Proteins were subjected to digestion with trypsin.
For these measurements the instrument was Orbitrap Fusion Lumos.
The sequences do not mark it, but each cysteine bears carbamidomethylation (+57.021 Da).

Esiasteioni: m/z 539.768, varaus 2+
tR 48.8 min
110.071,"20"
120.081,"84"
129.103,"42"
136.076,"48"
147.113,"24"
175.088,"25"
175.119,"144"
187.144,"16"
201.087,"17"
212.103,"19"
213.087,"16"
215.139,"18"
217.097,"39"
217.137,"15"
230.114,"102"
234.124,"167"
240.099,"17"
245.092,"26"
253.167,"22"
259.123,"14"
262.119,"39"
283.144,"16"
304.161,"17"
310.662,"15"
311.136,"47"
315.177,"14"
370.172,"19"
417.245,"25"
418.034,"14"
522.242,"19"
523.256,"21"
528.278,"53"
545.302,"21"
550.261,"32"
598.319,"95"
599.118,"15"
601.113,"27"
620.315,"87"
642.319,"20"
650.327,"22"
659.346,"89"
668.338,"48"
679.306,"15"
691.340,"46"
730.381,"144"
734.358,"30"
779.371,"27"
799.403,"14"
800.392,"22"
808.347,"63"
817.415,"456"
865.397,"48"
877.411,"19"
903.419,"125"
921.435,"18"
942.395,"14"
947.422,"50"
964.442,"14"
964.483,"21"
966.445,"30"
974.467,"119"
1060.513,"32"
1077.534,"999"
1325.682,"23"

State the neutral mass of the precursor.
Computed: 1077.521 Da. Method: (m/z − 1.00728) × 2.

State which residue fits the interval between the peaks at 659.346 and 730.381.
With a residue mass of 71.037, alanine (A) matches the gap of 71.035.

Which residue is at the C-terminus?
Residue: arginine (R).

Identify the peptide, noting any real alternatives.
NFSANQLER
Estimated confidence: 99%

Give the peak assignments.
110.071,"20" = ?
120.081,"84" = F immonium
129.103,"42" = ?
136.076,"48" = ?
147.113,"24" = ?
175.088,"25" = ?
175.119,"144" = y1
187.144,"16" = ?
201.087,"17" = ?
212.103,"19" = ?
213.087,"16" = ?
215.139,"18" = ?
217.097,"39" = ?
217.137,"15" = ?
230.114,"102" = ?
234.124,"167" = a2
240.099,"17" = ?
245.092,"26" = b2-NH3
253.167,"22" = ?
259.123,"14" = ?
262.119,"39" = b2
283.144,"16" = ?
304.161,"17" = y2
310.662,"15" = ?
311.136,"47" = ?
315.177,"14" = ?
370.172,"19" = ?
417.245,"25" = y3
418.034,"14" = ?
522.242,"19" = ?
523.256,"21" = ?
528.278,"53" = y4-NH3
545.302,"21" = y4
550.261,"32" = ?
598.319,"95" = ?
599.118,"15" = ?
601.113,"27" = ?
620.315,"87" = ?
642.319,"20" = y5-NH3
650.327,"22" = ?
659.346,"89" = y5
668.338,"48" = ?
679.306,"15" = ?
691.340,"46" = ?
730.381,"144" = y6
734.358,"30" = ?
779.371,"27" = ?
799.403,"14" = y7-H2O
800.392,"22" = y7-NH3
808.347,"63" = ?
817.415,"456" = y7
865.397,"48" = ?
877.411,"19" = ?
903.419,"125" = ?
921.435,"18" = ?
942.395,"14" = ?
947.422,"50" = ?
964.442,"14" = ?
964.483,"21" = y8
966.445,"30" = ?
974.467,"119" = ?
1060.513,"32" = ?
1077.534,"999" = ?
1325.682,"23" = ?

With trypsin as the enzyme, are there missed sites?
No missed cleavages.